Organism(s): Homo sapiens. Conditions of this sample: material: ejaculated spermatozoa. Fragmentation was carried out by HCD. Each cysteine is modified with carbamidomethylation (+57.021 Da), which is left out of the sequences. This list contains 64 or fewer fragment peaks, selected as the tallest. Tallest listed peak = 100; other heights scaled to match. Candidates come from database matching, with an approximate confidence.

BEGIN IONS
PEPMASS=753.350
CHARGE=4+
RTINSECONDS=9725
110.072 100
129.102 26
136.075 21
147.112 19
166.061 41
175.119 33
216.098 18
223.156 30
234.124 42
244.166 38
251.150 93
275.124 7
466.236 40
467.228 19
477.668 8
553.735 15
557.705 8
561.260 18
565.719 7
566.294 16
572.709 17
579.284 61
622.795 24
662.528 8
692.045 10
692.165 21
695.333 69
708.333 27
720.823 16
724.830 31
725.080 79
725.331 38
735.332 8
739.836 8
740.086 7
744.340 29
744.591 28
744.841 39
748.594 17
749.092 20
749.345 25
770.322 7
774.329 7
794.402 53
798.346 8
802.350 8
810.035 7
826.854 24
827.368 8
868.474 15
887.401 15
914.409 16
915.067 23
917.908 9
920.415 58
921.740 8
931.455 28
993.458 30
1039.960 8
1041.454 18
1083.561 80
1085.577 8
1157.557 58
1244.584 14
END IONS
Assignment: LHGQEQGHHGQEEQGLSPEHVEVYER selected as M+1 [0.90]
Modifications: none
Theoretical neutral mass: 3008.3761 Da
Share of listed intensity explained: 60%
Bonds covered: 14 of 25
Protein: Protamine-2 (PRM2, P04554)
Location: 21-46
Species: Homo sapiens
Neutral mass: 3009.371 Da (M+1 peak)
Order not shown by the fragments: G3-H8, G10-Q14, P18-E19, Y24-E25
Annotated peaks: imm H (110.072); imm Y (136.075); y(1) (175.119); a(2) (223.156); b(2) (251.150); int(HH) (275.124); y(7)^2+ (466.236); y(3) (467.228); y(4) (566.294); y(9)^2+ (579.284); y(10)^2+ (622.795); y(5) (695.333); y(18)^3+ (708.333); y(25)^4+ (724.830); y(25)^4+ M+1 (725.080); y(25)^4+ M+2 (725.331); precursor-H2O^4+ (748.594); y(6) (794.402); b(14)^2+ (798.346); b(15)^2+ (826.854); b(8) (887.401); b(17)-H2O^2+ (917.908); y(24)^3+ (920.415); y(7) (931.455); y(17)^2+ (993.458); b(19)^2+ (1039.960); y(9) (1157.557); y(10) (1244.584)